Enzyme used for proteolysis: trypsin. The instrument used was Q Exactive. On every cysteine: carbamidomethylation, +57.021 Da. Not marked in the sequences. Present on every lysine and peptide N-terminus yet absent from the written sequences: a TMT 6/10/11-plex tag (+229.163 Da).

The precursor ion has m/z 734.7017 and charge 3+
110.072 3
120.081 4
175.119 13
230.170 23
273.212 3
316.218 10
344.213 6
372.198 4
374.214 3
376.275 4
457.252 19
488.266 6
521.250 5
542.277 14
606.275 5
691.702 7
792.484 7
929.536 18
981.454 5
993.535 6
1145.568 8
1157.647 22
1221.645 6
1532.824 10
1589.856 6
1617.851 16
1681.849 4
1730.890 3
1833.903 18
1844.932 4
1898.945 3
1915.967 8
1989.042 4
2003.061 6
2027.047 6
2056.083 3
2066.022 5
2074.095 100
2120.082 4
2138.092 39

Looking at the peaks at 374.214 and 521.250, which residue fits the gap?
It works out to 147.036, which fits methionine (M) with oxidation (residue mass 147.035).

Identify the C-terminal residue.
Arginine, R.

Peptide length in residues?
14 residues in total.

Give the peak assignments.
175.119 is y1, 374.214 is y3, 521.250 is y4, 993.535 is y6, 1221.645 is y8, 344.213 is b1, 606.275 is b3, 981.454 is b6, 1681.849 is b10, 457.252 is y4-CH4SO, 929.536 is y6-CH4SO, 488.266 is y6-H2O++, 1157.647 is y8-CH4SO, 1532.824 is y11-CH4SO, 542.277 is b3-CH4SO, 1145.568 is b8-CH4SO, 1617.851 is b10-CH4SO, 316.218 is a1, 120.081 is immonium F, 230.170 is tag ion

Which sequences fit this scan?
NM[Oxidation]DFLDIDKDM[Oxidation]AQR
Certainty: firm, 99%

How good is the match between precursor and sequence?
The calculated m/z is 734.7027, so the error is -1.3 ppm.

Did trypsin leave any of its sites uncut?
The missed-cleavage count is 1, with no cut after K9.